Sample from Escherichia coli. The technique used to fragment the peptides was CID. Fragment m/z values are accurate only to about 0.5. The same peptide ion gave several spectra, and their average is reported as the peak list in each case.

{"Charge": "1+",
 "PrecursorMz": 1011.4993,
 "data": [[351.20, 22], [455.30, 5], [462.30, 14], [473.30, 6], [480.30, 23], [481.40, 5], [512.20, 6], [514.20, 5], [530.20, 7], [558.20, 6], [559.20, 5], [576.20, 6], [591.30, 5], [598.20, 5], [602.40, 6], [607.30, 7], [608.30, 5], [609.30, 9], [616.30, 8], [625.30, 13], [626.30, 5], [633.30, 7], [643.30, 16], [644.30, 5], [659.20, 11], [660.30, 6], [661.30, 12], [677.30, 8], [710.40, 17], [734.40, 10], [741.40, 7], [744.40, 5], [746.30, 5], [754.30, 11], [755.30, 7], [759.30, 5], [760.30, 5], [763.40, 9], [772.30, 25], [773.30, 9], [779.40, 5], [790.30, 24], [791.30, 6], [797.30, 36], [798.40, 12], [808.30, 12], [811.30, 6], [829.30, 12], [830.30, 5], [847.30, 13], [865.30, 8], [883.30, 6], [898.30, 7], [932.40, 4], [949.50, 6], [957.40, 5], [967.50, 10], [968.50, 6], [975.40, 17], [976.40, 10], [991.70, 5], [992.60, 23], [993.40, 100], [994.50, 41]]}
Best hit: LTSTEEFGK
Probability correct: 99%
PTMs: none
Chemical formula: C44H70N10O17
Cleavages seen: 7 of 8
Residues whose order the peaks leave open: L1-T2
Marked peaks:
351.20  y_3
462.30  y_4-H2O
480.30  y_4
481.40  y_4 iso1
609.30  y_5
643.30  b_6-H2O
644.30  b_6-H2O iso1
661.30  b_6
710.40  y_6
790.30  b_7-H2O
791.30  b_7-H2O iso1
797.30  y_7
798.40  y_7 iso1
808.30  b_7
847.30  b_8-H2O
865.30  b_8
993.40  parent-H2O